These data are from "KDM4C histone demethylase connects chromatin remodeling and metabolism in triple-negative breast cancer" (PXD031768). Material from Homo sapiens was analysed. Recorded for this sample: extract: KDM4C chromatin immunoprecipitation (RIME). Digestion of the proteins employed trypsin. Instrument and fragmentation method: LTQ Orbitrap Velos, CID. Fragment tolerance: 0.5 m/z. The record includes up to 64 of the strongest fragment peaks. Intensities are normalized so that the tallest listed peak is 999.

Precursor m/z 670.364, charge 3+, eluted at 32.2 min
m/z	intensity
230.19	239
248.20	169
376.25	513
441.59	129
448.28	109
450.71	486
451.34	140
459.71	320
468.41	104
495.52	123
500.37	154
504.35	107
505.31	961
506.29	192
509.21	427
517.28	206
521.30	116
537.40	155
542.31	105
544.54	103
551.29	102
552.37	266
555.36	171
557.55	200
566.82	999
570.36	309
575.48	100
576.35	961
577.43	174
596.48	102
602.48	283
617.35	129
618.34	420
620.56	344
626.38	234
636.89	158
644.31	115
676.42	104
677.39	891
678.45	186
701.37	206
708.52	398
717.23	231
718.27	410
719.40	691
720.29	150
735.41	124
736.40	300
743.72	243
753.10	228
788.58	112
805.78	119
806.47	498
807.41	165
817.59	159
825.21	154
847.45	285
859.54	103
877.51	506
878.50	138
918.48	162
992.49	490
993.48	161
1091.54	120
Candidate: GETTTK(tmt)AVDAETAEK(tmt)
Posterior probability: 99%
PTMs: a TMT 6/10/11-plex tag on K6 and a TMT 6/10/11-plex tag on K15; Elemental formula: C79[13C]8H147N19[15N]2O32; Theoretical neutral mass: 2008.0730 Da; Share of listed intensity explained: 57%; Bond coverage: 9 of 14; Protein's organism: Streptococcus sp.; Measured neutral mass: 2008.070 Da
Fragment ions: {"y1+": 376.25, "y2+": 505.31, "y3+": 576.35, "y4+": 677.39, "y5+": 806.47, "y6+": 877.51, "y7+": 992.49, "y8+": 1091.54, "b6+": 847.45, "b7+": 918.48, "b7++": 459.71, "b8++": 509.21, "b9++": 566.82, "b10++": 602.48, "b13++": 753.10, "b14++": 817.59, "b7-H2O++": 450.71, "b8-H2O++": 500.37, "b12-H2O++": 708.52, "y2+ isotope": 506.29, "y3+ isotope": 577.43, "y4+ isotope": 678.45, "y5+ isotope": 807.41, "y6+ isotope": 878.50, "y7+ isotope": 993.48}